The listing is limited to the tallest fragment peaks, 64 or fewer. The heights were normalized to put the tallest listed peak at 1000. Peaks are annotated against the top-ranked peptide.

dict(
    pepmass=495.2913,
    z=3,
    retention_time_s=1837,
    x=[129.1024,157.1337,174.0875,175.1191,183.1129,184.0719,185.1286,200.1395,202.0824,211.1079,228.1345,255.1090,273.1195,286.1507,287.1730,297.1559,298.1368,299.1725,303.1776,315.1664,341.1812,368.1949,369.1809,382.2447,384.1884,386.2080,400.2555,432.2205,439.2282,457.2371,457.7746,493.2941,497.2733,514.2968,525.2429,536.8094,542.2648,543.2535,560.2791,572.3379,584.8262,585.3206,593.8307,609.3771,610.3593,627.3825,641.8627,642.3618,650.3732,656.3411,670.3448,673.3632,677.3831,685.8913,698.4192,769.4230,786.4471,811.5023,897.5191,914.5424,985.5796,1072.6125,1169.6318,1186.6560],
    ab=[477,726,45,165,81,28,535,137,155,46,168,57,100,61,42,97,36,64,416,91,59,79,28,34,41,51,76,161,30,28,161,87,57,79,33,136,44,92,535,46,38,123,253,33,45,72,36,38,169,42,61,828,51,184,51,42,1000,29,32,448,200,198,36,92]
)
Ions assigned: y1 at 175.1191, y2 at 303.1776, y3 at 432.2205, y4 at 560.2791, y5 at 673.3632, y6 at 786.4471, y7 at 914.5424, y7++ at 457.7746, y8 at 985.5796, y8++ at 493.2941, y9 at 1072.6125, y9++ at 536.8094, y10 at 1186.6560, y10++ at 593.8307, y11++ at 650.3732, y12++ at 685.8913, b2 at 185.1286, b7 at 698.4192, b8 at 811.5023, y2-NH3 at 286.1507, y4-H2O at 542.2648, y4-NH3 at 543.2535, y5-NH3 at 656.3411, y6-NH3 at 769.4230, y7-NH3 at 897.5191, y10-NH3 at 1169.6318, y10-H2O++ at 584.8262, y10-NH3++ at 585.3206, y11-NH3++ at 641.8627, y12-NH3++ at 677.3831, a2 at 157.1337, internal NS-CO at 174.0875, internal NS-H2O at 184.0719, internal AK at 200.1395, internal NS at 202.0824, internal LN at 228.1345, internal NSA-H2O at 255.1090, internal NSA at 273.1195, internal SAK at 287.1730, internal LNS-H2O at 297.1559, internal ALN at 299.1725, internal LNS at 315.1664, internal SAKL at 400.2555, y11-NH3++ isotope at 642.3618
Putative peptide: IALNSAKLIQEQR (0.99)
Modifications: none | Elemental formula: C64H114N20O20 | Calculated monoisotopic mass: 1482.8518 Da | Precursor mass error: +0.2 ppm | Explained intensity: 85% | Neutral mass: 1482.852 Da

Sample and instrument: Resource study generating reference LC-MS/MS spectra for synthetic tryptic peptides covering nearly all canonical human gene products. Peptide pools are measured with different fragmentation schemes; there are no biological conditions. Experimental condition: run type: standard. Fragmentation mode: HCD. Origin: chemical peptide synthesis.